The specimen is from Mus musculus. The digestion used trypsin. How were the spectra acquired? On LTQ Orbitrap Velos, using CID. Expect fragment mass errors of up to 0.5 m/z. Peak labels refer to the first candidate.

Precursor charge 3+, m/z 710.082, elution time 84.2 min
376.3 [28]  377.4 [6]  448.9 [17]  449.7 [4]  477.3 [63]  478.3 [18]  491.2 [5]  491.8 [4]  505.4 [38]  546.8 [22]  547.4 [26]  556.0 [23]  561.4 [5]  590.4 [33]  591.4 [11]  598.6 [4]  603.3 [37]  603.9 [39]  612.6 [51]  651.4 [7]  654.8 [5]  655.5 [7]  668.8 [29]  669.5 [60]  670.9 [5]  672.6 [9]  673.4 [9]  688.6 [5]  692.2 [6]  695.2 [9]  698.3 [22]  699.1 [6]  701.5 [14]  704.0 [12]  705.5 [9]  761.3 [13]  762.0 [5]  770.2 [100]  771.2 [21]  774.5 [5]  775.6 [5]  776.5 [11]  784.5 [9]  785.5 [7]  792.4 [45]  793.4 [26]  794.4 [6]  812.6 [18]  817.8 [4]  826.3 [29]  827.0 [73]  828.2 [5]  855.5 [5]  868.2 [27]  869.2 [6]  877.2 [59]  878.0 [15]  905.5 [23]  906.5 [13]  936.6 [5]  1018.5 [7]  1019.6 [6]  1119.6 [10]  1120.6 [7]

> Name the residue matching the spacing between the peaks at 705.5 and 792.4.
The gap equals 86.9 and corresponds to serine (S), which has a residue mass of 87.0.

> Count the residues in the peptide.
Length: 16 residues.

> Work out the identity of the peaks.
376.3 (y1) | 377.4 (y1 isotope) | 448.9 (b7^2) | 477.3 (y2) | 478.3 (y2 isotope) | 505.4 (b8^2) | 546.8 (b9-18^2) | 556.0 (b9^2) | 590.4 (y3) | 591.4 (y3 isotope) | 603.3 (b10-18^2) | 612.6 (b10^2) | 651.4 (b5) | 668.8 (b11^2) | 705.5 (y4) | 770.2 (b13^2) | 774.5 (y5-18) | 792.4 (y5) | 793.4 (y5 isotope) | 826.3 (b14^2) | 868.2 (b15-18^2) | 877.2 (b15^2) | 905.5 (y6) | 906.5 (y6 isotope) | 1018.5 (y7) | 1119.6 (y8) | 1120.6 (y8 isotope)

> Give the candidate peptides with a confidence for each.
(tmt)-GGLGHMNITLLSDITK(tmt)
Confidence: firm, 99%

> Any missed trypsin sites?
Count: 0.

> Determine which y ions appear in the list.
y1, y2, y3, y4, y5, y6, y7 and y8.

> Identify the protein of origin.
Thioredoxin-dependent peroxide reductase, mitochondrial (Prdx3, P20108), residues 152 to 167 (shared; other genes: 1).